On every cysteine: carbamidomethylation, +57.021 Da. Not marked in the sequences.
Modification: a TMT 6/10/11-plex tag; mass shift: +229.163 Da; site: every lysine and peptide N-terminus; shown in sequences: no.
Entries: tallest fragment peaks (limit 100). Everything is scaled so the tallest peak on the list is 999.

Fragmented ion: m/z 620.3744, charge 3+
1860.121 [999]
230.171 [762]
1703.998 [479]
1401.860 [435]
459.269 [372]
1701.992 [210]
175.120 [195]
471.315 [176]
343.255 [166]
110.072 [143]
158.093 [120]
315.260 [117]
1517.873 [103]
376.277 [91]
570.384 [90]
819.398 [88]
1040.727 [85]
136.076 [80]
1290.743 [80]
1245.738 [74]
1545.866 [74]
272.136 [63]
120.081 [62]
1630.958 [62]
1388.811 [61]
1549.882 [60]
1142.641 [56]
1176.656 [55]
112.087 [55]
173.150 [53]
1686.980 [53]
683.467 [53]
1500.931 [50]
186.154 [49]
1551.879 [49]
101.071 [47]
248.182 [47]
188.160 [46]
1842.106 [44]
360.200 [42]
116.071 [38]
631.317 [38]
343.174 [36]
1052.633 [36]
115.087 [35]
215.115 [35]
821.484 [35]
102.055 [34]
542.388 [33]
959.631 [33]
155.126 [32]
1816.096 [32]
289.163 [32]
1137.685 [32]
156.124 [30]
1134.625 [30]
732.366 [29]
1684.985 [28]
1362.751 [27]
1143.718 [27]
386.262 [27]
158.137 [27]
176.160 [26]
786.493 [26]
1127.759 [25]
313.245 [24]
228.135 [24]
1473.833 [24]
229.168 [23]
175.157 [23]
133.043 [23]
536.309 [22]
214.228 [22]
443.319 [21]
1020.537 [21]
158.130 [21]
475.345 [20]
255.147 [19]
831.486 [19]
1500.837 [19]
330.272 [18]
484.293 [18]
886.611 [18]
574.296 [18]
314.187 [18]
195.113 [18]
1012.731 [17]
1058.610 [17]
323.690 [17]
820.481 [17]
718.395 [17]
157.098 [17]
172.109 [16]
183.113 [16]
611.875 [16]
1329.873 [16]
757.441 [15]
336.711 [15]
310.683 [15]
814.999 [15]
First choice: LQVLKSTGDVAGGR
How sure: confident, 99%
Mods: only the fixed ones; Elemental formula: C75[13C]8H145N21[15N]2O24; Theoretical neutral mass: 1858.1042 Da; Precursor mass error: -1.5 ppm; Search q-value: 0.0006; Source protein: Dipeptidyl peptidase 3 (DPP3, Q9NY33); Position in protein: 625-638; Taxon: Homo sapiens; Residues the ladder does not order: none
Ions assigned: y1 = 175.120 | y3 = 289.163 | y4 = 360.200 | y5 = 459.269 | y6 = 574.296 | y7 = 631.317 | y8 = 732.366 | y9 = 819.398 | y10 = 1176.656 | y12 = 1388.811 | b1 = 343.255 | b2 = 471.315 | b3 = 570.384 | b4 = 683.467 | b5 = 1040.727 | b6 = 1127.759 | y1-NH3 = 158.093 | y2-NH3 = 215.115 | y3-NH3 = 272.136 | y4-NH3 = 343.174 | a1 = 315.260 | a2 = 443.319 | a3 = 542.388 | a5 = 1012.731 | VAG internal = 228.135 | imm. Q = 101.071 | imm. R-NH3 = 112.087 | cleaved tag = 230.171

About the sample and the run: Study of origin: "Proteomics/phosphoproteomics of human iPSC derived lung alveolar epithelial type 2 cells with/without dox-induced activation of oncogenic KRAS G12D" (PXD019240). The sample material stems from Homo sapiens. Digested with trypsin. Recorded on Q Exactive HF-X. Note that fragments of known charge are reported as if singly charged.